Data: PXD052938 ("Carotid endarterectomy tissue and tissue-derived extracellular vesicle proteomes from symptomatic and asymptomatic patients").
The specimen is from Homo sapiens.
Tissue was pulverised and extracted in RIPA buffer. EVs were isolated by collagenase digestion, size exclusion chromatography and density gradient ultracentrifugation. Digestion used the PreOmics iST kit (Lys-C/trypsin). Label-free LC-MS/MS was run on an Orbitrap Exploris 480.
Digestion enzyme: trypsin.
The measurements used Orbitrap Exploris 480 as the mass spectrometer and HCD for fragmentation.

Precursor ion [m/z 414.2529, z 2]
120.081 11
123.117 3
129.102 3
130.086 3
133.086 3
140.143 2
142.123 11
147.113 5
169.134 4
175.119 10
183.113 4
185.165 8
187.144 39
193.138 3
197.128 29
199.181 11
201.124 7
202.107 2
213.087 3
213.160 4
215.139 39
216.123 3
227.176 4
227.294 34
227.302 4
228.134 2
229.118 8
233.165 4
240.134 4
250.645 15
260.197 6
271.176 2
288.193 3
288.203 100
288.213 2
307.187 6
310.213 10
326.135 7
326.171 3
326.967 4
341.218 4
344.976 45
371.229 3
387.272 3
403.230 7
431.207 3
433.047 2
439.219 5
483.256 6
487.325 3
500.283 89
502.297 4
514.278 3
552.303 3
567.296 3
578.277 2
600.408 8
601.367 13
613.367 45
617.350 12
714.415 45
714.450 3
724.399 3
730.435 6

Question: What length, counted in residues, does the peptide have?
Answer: 7 residues long.

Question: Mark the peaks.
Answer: 288.20: y2, 500.28: y4, 613.37: y5, 714.42: y6, 187.14: a2, 215.14: b2, 197.13: b2-H2O, 250.65: y4^2, 310.21: b3-H2O, 175.12: y1, 229.12: int. DL, 201.12: int. DL-CO, 403.23: y3, 307.19: y5^2, 483.26: y4-NH3, 326.17: int. IPD, 213.09: int. PD, 271.18: y2-NH3

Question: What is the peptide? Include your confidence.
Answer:
* ITIPDLR	99%

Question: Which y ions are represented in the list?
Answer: y1, y2, y3, y4, y5 and y6.